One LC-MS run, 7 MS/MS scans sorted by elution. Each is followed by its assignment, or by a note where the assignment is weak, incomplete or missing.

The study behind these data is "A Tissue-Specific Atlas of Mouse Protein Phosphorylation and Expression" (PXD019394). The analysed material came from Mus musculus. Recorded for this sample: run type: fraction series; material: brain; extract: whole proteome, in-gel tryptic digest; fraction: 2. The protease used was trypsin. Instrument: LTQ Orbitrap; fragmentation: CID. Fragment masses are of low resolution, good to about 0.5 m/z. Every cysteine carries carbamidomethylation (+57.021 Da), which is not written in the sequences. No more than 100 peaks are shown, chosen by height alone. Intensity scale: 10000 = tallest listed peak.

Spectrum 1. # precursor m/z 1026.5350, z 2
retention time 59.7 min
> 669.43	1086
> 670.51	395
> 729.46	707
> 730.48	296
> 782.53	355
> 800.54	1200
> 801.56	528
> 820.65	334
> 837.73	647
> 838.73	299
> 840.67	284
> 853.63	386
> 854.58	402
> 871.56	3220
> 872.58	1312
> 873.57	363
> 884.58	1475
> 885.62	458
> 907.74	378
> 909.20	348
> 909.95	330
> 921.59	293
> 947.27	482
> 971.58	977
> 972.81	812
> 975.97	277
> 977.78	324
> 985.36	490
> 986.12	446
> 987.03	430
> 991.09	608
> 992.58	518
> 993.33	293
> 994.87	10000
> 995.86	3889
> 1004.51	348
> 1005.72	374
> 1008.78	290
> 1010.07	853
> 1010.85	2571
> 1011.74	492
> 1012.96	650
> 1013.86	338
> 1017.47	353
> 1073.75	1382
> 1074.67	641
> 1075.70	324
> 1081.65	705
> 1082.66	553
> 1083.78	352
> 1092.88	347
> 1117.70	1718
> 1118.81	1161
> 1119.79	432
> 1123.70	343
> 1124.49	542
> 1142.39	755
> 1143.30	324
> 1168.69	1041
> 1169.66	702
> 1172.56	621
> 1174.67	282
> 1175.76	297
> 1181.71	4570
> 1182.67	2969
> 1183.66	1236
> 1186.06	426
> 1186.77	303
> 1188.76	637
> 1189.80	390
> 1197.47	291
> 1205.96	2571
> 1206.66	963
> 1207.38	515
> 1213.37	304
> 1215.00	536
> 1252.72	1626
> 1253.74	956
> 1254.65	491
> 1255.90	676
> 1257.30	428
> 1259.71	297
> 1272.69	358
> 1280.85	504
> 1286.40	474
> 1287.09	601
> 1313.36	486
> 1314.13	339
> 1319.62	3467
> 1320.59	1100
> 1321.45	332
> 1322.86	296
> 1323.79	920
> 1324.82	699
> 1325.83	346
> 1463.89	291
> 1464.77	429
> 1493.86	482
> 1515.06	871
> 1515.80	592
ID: KDEWGLAAPISPGPLTPM[+15.9949]R, very likely
Peak labels:
b_6 729.46
y_6 730.48
b_7-H2O 782.53
b_7 800.54
b_7 M+1 801.56
b_8-NH3 854.58
b_8 871.56
b_8 M+1 872.58
y_8 884.58
y_8 M+1 885.62
y_9 971.58
b_10 1081.65
b_10 M+1 1082.66
b_11 1168.69
b_11 M+1 1169.66
y_11 1181.71
y_11 M+1 1182.67
y_12 1252.72
y_12 M+1 1253.74
y_13 1323.79
y_13 M+1 1324.82
y_15 1493.86

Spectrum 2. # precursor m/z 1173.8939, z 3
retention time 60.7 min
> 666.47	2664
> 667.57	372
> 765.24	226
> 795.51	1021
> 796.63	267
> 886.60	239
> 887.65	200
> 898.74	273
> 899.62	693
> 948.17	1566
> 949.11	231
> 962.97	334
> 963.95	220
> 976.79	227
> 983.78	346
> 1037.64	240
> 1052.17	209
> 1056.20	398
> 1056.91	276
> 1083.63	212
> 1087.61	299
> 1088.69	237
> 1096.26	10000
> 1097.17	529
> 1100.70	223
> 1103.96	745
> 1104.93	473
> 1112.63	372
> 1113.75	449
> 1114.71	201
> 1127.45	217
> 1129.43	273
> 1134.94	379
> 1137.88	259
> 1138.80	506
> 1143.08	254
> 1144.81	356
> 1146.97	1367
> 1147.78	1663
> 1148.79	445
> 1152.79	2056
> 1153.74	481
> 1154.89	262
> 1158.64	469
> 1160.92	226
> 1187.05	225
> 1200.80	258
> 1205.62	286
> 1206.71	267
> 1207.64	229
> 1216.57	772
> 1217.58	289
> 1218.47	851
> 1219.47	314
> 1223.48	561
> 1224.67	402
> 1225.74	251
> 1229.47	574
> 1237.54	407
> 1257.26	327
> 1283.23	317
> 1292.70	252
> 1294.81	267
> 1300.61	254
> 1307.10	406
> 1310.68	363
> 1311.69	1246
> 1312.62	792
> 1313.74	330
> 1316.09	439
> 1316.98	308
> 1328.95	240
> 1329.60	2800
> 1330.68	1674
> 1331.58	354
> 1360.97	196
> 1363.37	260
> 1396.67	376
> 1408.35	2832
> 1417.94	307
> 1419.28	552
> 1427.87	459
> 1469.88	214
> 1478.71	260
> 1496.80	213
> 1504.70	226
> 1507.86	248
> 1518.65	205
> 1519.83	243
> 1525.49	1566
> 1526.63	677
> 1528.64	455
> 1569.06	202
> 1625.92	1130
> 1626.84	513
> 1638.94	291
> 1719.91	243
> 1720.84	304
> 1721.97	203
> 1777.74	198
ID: QISIDESENAELPQAPEAENSTEELEPSPPLR, very likely
Peak labels:
y_6 666.47
y_6 M+1 667.57
y_7 795.51
y_7 M+1 796.63
y_16++ 899.62
y_17++ 948.17
y_9 1037.64
y_20++ 1096.26
y_21++ 1152.79
b_11 1216.57
b_11 M+1 1217.58
b_12-H2O 1311.69
b_12 1329.60
b_12 M+1 1330.68
b_15 1625.92
b_15 M+1 1626.84

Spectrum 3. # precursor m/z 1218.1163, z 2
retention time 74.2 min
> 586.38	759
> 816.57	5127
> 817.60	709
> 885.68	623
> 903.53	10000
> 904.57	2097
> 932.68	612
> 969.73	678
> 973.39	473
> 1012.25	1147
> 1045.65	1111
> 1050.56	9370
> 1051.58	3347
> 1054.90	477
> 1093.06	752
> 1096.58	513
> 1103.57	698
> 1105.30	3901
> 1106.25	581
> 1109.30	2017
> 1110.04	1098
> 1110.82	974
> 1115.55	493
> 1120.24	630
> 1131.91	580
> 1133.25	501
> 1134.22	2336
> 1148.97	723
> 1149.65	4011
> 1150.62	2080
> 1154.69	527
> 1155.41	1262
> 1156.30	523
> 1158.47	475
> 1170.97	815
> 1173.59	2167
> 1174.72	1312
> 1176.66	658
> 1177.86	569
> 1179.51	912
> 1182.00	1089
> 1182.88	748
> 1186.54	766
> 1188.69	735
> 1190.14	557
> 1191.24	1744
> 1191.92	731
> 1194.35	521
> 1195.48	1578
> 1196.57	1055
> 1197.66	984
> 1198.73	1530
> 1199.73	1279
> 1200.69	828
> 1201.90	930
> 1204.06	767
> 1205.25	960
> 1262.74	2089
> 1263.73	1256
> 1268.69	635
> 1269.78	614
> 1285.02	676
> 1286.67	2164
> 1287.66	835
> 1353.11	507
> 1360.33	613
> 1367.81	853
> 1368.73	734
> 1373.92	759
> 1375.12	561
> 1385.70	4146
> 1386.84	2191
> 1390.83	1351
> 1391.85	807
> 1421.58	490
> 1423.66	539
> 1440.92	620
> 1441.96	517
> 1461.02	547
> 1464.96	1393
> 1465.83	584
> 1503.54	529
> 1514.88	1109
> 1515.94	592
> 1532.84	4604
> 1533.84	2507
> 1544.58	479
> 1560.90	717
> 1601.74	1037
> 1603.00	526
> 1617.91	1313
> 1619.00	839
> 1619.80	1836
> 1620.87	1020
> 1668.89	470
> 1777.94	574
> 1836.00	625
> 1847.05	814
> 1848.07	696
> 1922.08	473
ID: IIWTSGCGGLQLVFSPNEEVTK, near certain
Peak labels:
y_7 816.57
y_7 M+1 817.60
y_8 903.53
y_8 M+1 904.57
y_19++ 1012.25
b_10 1045.65
y_9 1050.56
y_9 M+1 1051.58
y_20++ 1105.30
y_10 1149.65
y_10 M+1 1150.62
b_11 1173.59
b_11 M+1 1174.72
y_11 1262.74
y_11 M+1 1263.73
b_12-H2O 1268.69
b_12 1286.67
b_12 M+1 1287.66
b_13-H2O 1367.81
b_13 1385.70
b_13 M+1 1386.84
y_12 1390.83
y_12 M+1 1391.85
b_14-H2O 1514.88
b_14 1532.84
b_14 M+1 1533.84
y_14 1560.90
y_15 1617.91
y_15 M+1 1619.00
b_15 1619.80
b_15 M+1 1620.87
y_16 1777.94
y_18 1922.08

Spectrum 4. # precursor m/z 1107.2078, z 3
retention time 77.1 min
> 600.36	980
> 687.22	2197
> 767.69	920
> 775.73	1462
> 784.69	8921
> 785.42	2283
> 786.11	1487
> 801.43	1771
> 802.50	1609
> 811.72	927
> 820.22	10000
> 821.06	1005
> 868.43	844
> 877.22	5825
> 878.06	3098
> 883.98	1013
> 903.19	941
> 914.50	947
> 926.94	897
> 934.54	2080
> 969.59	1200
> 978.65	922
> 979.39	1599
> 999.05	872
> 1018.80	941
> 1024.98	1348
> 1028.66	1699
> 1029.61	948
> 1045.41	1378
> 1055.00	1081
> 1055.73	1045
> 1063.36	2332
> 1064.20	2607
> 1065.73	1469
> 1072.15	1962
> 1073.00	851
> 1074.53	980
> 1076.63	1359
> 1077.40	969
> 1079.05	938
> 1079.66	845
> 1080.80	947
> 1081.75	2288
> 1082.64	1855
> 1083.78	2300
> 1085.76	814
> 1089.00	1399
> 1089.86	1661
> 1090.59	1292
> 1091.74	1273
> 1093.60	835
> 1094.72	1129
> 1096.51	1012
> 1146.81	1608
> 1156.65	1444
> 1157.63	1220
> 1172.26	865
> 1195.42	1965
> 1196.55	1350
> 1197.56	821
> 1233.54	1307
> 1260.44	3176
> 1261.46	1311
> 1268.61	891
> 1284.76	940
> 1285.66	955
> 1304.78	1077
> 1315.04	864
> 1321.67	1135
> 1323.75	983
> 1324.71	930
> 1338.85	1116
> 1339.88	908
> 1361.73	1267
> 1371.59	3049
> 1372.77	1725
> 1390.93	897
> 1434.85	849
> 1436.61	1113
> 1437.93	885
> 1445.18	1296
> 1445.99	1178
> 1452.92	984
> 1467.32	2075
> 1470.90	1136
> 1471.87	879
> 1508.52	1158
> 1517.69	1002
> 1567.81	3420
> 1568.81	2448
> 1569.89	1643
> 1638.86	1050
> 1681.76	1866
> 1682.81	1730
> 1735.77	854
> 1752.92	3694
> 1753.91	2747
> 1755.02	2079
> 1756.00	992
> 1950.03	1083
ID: [+42.0106]-VFRNVGRPPEEEDAEAAREPGPSELLCPR, likely
Peak labels:
b_13++ or y_21+++ 784.69
b_14++ 820.22
y_16++ 877.22
y_17++ 934.54
y_18++ 999.05
y_9 1028.66
y_9 M+1 1029.61
b_9 1065.73
b_20++ 1146.81
b_11 1323.75
b_11 M+1 1324.71
b_12-H2O 1434.85
b_12 1452.92
b_13 1567.81
b_13 M+1 1568.81
b_14 1638.86
y_15 1681.76
y_15 M+1 1682.81
y_16 1752.92
y_16 M+1 1753.91

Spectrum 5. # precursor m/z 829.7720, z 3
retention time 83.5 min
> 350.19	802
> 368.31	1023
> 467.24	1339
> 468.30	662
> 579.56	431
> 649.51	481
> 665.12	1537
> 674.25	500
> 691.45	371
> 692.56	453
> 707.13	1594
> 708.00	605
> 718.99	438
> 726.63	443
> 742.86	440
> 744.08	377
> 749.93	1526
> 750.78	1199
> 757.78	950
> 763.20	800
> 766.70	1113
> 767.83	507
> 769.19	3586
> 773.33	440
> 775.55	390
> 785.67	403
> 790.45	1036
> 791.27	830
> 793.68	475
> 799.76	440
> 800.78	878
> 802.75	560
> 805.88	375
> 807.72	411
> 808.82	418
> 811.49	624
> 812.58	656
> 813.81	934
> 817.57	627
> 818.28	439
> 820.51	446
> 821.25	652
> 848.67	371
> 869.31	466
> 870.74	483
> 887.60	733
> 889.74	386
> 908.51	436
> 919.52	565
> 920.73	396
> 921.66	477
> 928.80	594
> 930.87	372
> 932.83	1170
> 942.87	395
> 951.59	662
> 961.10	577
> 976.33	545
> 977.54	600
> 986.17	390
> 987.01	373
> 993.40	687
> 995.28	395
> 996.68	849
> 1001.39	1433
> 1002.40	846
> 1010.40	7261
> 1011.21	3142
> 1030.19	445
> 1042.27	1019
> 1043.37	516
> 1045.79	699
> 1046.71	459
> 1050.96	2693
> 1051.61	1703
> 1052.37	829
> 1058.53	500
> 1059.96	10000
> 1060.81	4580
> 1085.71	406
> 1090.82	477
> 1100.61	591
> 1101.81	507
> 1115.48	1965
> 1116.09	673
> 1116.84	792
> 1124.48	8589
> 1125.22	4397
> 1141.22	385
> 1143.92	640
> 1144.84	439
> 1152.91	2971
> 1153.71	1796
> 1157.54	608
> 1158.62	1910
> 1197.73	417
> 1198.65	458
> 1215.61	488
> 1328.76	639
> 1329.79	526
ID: unknown

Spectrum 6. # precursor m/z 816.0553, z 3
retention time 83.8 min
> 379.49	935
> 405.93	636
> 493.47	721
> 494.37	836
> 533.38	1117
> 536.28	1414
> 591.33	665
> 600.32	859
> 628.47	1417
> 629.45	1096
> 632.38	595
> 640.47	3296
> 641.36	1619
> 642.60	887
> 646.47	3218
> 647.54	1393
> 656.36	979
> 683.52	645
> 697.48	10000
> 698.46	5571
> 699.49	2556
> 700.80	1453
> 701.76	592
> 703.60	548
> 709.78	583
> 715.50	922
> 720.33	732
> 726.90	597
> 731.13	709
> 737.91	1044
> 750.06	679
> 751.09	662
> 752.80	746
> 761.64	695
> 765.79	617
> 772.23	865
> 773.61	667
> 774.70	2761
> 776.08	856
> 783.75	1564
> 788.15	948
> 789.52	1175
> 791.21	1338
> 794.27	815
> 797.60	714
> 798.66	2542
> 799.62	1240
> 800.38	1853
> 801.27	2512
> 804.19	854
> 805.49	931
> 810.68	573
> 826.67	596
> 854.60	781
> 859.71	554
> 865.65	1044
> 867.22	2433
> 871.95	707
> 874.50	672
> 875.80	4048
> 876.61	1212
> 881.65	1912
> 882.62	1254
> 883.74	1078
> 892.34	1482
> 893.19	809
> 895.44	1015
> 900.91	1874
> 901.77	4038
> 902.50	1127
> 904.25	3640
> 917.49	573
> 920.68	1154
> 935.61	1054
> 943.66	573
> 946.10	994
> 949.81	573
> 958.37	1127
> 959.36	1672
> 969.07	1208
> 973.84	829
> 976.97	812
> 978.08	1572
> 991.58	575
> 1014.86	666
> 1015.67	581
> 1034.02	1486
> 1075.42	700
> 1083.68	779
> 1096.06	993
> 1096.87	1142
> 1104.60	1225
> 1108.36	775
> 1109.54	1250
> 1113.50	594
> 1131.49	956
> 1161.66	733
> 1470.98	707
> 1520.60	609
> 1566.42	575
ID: SMSINLPM[+15.9949]SCLDSIALGFNFGR, very likely
Peak labels:
y_3 379.49
y_7++ 405.93
y_4 493.47
b_5 533.38
b_6-H2O 628.47
y_5 640.47
y_5 M+1 641.36
b_6 646.47
b_6 M+1 647.54
b_12++ 683.52
y_6 697.48
y_6 M+1 698.46
a_7 715.50
b_14-H2O++ 774.70
b_14++ 783.75
b_16++ 875.80
y_8 881.65
y_8 M+1 882.62
y_16++ 900.91
b_17++ 904.25
y_18++ 1014.86
b_20++ 1108.36

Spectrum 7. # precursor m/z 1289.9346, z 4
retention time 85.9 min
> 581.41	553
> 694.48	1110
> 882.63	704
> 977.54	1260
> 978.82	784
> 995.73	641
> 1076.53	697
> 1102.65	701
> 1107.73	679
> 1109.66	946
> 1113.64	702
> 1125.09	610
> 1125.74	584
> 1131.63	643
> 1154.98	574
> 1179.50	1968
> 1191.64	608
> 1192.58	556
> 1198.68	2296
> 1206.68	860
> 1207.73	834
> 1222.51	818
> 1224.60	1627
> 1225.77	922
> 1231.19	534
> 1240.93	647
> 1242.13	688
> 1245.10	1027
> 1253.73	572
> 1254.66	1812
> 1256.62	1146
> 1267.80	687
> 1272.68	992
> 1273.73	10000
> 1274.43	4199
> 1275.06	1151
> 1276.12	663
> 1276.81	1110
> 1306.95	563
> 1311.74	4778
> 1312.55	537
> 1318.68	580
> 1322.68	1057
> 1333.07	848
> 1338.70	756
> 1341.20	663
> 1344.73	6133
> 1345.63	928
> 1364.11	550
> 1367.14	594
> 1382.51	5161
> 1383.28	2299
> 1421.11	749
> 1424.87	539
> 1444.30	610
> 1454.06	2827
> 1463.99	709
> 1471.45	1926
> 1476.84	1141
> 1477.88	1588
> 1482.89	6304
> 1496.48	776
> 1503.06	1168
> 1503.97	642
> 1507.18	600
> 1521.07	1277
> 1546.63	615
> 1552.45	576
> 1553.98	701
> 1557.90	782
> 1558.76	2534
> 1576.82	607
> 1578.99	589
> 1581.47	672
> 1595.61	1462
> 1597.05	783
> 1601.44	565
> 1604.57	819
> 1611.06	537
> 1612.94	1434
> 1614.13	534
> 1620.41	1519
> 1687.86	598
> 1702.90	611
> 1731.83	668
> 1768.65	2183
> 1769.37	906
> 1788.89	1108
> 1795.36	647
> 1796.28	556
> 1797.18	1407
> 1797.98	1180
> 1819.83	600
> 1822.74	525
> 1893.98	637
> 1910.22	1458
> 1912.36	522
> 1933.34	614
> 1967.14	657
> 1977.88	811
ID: unknown